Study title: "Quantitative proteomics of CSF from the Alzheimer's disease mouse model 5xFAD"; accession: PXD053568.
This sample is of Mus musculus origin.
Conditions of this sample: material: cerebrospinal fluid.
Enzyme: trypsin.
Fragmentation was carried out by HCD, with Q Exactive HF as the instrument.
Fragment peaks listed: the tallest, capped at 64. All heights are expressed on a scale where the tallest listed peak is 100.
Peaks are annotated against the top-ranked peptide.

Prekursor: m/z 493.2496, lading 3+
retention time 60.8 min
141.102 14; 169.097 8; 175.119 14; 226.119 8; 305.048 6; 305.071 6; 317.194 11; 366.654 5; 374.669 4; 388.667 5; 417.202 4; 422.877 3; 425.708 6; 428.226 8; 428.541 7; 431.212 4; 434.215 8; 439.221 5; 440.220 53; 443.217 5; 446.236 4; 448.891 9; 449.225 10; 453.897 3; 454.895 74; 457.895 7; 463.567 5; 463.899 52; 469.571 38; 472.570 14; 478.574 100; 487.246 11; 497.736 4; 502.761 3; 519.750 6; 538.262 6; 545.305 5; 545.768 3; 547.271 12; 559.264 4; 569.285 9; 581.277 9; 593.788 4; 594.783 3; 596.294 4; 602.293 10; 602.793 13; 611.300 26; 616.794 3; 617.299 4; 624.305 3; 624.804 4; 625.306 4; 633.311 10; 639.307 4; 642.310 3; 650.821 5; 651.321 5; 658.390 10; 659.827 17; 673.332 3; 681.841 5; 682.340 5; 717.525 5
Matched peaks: nothing assigned
Best match: unidentified
Observed mass: 1476.727 Da